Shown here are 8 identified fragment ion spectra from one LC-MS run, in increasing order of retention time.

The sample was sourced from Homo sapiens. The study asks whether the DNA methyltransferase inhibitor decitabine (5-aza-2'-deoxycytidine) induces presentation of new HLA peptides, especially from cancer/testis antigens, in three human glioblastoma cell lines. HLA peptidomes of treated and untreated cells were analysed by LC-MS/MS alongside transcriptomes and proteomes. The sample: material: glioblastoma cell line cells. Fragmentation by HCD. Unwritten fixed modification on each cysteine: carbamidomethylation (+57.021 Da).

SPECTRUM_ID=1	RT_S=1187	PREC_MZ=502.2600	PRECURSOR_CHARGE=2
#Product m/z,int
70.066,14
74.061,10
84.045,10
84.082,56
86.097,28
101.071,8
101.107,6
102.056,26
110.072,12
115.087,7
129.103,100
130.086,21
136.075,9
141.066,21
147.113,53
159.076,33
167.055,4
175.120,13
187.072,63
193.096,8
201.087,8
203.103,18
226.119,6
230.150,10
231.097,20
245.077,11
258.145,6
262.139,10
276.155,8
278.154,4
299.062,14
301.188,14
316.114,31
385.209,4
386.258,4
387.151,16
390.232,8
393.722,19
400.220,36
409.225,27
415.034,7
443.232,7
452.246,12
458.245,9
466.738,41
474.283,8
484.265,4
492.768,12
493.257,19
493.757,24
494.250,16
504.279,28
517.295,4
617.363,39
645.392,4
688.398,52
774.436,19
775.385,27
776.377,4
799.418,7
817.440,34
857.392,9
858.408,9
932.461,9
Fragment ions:
147.113 → y1 +K
262.139 → y2 +D
390.232 → y3 +K
504.279 → y4 +N
617.363 → y5 +L
688.398 → y6 +A
817.440 → y7 +E
409.225 → y7(2+)
932.461 → y8 +D
466.738 → y8(2+)
187.072 → b2 +AD
316.114 → b3 +E
387.151 → b4 +A
857.392 → b8
129.103 → y1-H2O
130.086 → y1-NH3
400.220 → y7-H2O(2+)
159.076 → a2
493.257 → precursor-H2O(2+)
201.087 → internal-EA
245.077 → internal-DE
84.045 → imm. E-H2O
84.082 → imm. K-NH3
86.097 → imm. L/I
101.107 → imm. K
102.056 → imm. E
Plausible peptides:
1) ADEALNKDK, probability 99%
Molecular formula: C41H70N12O17
Theoretical neutral mass: 1002.4982 Da
Protein match: DNA mismatch repair protein Msh6 (MSH6, P52701)

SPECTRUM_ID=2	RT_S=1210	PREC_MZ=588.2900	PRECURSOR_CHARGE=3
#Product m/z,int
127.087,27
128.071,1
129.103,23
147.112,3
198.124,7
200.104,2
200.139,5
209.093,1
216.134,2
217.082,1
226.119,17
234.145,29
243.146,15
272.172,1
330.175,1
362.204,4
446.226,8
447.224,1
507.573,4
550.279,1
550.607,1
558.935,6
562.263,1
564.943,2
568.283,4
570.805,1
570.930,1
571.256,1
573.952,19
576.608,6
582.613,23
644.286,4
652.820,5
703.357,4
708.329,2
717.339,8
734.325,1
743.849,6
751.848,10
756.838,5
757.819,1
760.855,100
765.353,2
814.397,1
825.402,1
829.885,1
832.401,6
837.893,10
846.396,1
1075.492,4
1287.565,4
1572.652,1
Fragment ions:
147.112 → y1 +K
234.145 → y2 +S
446.226 → y4 +PD
703.357 → y6 +EK
832.401 → y7 +E
652.820 → y11(2+)
717.339 → y12(2+) +E
760.855 → y13(2+) +S
507.573 → y13(3+)
243.146 → b2 +[+43.0058]-AK
330.175 → b3 +S
765.353 → b13(2+)
129.103 → y1-H2O
216.134 → y2-H2O
814.397 → y7-H2O
708.329 → y12-H2O(2+)
751.848 → y13-H2O(2+)
226.119 → b2-NH3
756.838 → b13-NH3(2+)
582.613 → precursor-NH3(3+)
217.082 → internal-SE
Plausible peptides:
1) [+43.0058]-AKSEENTKEEKPDSK, probability 95%
2) AK[+43.0058]SEENTKEEKPDSK, probability 5%
The fragments leave the site open.
Molecular formula: C71H119N21O31
Theoretical neutral mass: 1761.8381 Da

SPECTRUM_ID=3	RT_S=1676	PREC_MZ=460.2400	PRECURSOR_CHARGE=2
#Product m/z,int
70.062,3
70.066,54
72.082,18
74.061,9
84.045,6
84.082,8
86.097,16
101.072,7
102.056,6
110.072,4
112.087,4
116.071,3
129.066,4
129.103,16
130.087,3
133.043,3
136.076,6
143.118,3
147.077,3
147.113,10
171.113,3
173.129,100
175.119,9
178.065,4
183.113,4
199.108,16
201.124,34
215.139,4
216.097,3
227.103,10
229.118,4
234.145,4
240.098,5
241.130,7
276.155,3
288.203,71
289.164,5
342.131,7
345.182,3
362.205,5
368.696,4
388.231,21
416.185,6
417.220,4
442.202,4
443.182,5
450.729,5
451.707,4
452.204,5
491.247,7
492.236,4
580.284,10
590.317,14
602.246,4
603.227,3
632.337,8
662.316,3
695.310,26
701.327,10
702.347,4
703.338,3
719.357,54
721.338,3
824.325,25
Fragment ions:
147.113 → y1 +K
234.145 → y2 +S
362.205 → y3 +Q
491.247 → y4 +E
590.317 → y5 +V
719.357 → y6 +Q[+0.9840]
201.124 → b2 +TV
129.103 → y1-H2O
130.087 → y1-NH3
345.182 → y3-NH3
183.113 → b2-H2O
74.061 → a1
173.129 → a2
72.082 → imm. V
84.045 → imm. E-H2O
84.082 → imm. K-NH3
101.072 → imm. Q
102.056 → imm. E
Plausible peptides:
1) TVQ[+0.9840]VEQSK, probability 99%
Molecular formula: C38H66N10O16
Theoretical neutral mass: 918.4658 Da
Protein match: Septin-7 (SEPTIN7, Q16181)

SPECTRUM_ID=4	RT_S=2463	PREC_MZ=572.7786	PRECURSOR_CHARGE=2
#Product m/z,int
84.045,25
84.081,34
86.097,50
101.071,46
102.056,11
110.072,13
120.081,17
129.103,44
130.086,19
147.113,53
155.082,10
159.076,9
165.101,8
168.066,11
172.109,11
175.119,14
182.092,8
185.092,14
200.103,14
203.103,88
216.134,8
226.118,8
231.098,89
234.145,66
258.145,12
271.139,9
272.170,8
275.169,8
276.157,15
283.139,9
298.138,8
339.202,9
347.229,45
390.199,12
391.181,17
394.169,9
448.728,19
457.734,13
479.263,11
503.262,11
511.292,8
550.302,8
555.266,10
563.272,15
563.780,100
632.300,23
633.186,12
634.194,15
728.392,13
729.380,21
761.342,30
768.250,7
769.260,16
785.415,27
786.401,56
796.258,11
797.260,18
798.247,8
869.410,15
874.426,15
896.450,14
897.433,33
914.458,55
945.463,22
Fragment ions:
147.113 → y1 +K
276.157 → y2 +Q[+0.9840]
391.181 → y3 +D
729.380 → y6 +PQI
786.401 → y7 +G
914.458 → y8 +Q
457.734 → y8(2+)
231.098 → b2 +TE
869.410 → b8
129.103 → y1-H2O
130.086 → y1-NH3
258.145 → y2-H2O
896.450 → y8-H2O
897.433 → y8-NH3
448.728 → y8-H2O(2+)
203.103 → a2
563.780 → precursor-H2O(2+)
155.082 → internal-GP
226.118 → internal-PQ
283.139 → internal-QGP
339.202 → internal-PQI
84.045 → imm. E-H2O
84.081 → imm. K-NH3
86.097 → imm. L/I
101.071 → imm. Q
102.056 → imm. E
Plausible peptides:
1) TEQGPQIDQ[+0.9840]K, probability 85%
2) TEQGPQ[+0.9840]IDQK, probability 10%
The fragments leave the site open.
Molecular formula: C47H77N13O20
Theoretical neutral mass: 1143.5408 Da
Protein match: Retinaldehyde dehydrogenase 3 (ALDH1A3, P47895)

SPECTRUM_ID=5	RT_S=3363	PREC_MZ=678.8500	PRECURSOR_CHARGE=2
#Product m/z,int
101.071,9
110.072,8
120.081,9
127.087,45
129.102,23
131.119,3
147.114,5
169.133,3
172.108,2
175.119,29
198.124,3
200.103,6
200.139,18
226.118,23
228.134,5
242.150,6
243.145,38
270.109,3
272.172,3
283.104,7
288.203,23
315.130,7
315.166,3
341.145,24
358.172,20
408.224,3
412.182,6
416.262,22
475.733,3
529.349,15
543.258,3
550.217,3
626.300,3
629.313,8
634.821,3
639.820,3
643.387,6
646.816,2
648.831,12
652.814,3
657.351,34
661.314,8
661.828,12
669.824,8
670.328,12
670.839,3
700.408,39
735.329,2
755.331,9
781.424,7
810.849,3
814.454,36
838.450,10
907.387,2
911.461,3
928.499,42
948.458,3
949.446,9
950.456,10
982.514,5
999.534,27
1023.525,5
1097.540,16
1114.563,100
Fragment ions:
175.119 → y1 +R
288.203 → y2 +L
416.262 → y3 +Q
529.349 → y4 +L
643.387 → y5 +N
700.408 → y6 +G
814.454 → y7 +N
928.499 → y8 +N
999.534 → y9 +A
1114.563 → y10 +D
243.145 → b2 +[+43.0058]-AK
358.172 → b3 +D
543.258 → b5 +AN
911.461 → y8-NH3
982.514 → y9-NH3
1097.540 → y10-NH3
226.118 → b2-NH3
341.145 → b3-NH3
412.182 → b4-NH3
200.139 → internal-NL-CO
228.134 → internal-NL
242.150 → internal-LQ
315.166 → internal-KDA
101.071 → imm. Q
Plausible peptides:
1) [+43.0058]-AKDANNGNLQLR, probability 90%
Molecular formula: C54H93N21O20
Theoretical neutral mass: 1355.6906 Da
Protein match: Lupus La protein (SSB, P05455)

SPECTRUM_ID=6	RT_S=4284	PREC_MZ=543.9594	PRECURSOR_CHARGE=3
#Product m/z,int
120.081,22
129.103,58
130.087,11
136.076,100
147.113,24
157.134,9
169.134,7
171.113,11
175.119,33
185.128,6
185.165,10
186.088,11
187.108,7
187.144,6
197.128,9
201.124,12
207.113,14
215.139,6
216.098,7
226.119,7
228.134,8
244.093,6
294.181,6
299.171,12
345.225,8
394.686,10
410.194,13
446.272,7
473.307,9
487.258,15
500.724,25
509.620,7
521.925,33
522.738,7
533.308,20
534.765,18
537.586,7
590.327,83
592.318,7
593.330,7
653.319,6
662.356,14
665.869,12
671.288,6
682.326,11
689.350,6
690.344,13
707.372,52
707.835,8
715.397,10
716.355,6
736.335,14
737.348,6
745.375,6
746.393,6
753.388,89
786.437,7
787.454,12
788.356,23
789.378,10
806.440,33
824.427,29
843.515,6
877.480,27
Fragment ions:
175.119 → y1 +R
345.225 → y3 +GI
446.272 → y4 +T
533.308 → y5 +S
590.327 → y6 +G
753.388 → y7 +Y
824.427 → y8 +A
593.330 → b5
707.372 → b6 +N
806.440 → b7 +V
877.480 → b8 +A
690.344 → b6-NH3
171.113 → internal-VA
187.144 → internal-LT-CO
197.128 → internal-LT-H2O
215.139 → internal-LT
136.076 → imm. Y
Plausible peptides:
1) KYLTSNVAYGSTGIR, probability 99%
Molecular formula: C72H116N20O23
Theoretical neutral mass: 1628.8522 Da

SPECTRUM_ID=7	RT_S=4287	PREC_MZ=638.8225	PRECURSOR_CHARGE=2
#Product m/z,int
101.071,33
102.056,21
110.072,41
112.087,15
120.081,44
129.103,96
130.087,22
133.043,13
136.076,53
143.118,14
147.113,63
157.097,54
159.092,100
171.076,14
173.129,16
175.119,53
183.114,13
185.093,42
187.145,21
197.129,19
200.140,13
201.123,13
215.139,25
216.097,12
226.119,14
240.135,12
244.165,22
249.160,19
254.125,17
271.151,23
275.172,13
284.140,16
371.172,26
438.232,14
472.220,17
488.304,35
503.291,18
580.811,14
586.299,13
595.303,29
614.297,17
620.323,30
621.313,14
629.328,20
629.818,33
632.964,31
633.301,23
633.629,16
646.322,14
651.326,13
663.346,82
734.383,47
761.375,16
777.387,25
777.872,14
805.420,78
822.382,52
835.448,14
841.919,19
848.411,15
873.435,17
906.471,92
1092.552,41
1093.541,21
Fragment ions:
147.113 → y1 +K
275.172 → y2 +Q
438.232 → y3 +Y
663.346 → y5 +PQ
734.383 → y6 +A
805.420 → y7 +A
906.471 → y8 +T
1092.552 → y9 +W
595.303 → y10(2+) +P
185.093 → b2 +SP
371.172 → b3 +W
472.220 → b4 +T
614.297 → b6 +AA
129.103 → y1-H2O
130.087 → y1-NH3
646.322 → y5-NH3
586.299 → y10-H2O(2+)
822.382 → b8-NH3
157.097 → a2
629.818 → precursor-H2O(2+)
226.119 → internal-PQ
240.135 → internal-AAP
284.140 → internal-PW
101.071 → imm. Q
136.076 → imm. Y
159.092 → imm. W
Plausible peptides:
1) SPWTAAPQYQK, probability 99%
Molecular formula: C59H85N15O17
Theoretical neutral mass: 1275.6248 Da
Protein match: N-acetylglucosamine-6-sulfatase (GNS, P15586)

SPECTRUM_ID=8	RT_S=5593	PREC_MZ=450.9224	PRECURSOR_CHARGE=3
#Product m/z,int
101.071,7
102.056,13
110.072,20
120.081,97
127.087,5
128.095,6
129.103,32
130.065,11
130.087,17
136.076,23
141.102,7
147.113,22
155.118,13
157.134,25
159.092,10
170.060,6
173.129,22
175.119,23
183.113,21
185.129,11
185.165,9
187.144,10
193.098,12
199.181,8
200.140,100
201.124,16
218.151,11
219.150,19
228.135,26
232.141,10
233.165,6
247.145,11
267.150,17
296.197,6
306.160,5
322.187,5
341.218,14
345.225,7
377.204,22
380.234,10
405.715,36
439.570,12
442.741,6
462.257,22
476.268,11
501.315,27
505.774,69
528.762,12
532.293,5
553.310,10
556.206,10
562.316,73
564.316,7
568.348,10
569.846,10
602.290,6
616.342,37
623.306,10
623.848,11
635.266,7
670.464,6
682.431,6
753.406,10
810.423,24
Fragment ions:
175.119 → y1 +R
501.315 → y4 +NIV
616.342 → y5 +N[+0.9840]
753.406 → y6 +H
377.204 → y6(2+)
810.423 → y7 +G
405.715 → y7(2+)
462.257 → y8(2+) +L
505.774 → y9(2+) +S
562.316 → y10(2+) +L
228.135 → b2 +NL
341.218 → b3 +L
553.310 → y10-H2O(2+)
200.140 → a2
173.129 → internal-LS-CO
183.113 → internal-LS-H2O
201.124 → internal-LS
110.072 → imm. H
Plausible peptides:
1) NLLSLGHN[+0.9840]NIVR, probability 95%
Molecular formula: C58H99N19O18
Theoretical neutral mass: 1349.7415 Da
Protein match: Cleavage stimulation factor subunit 1 (CSTF1, Q05048)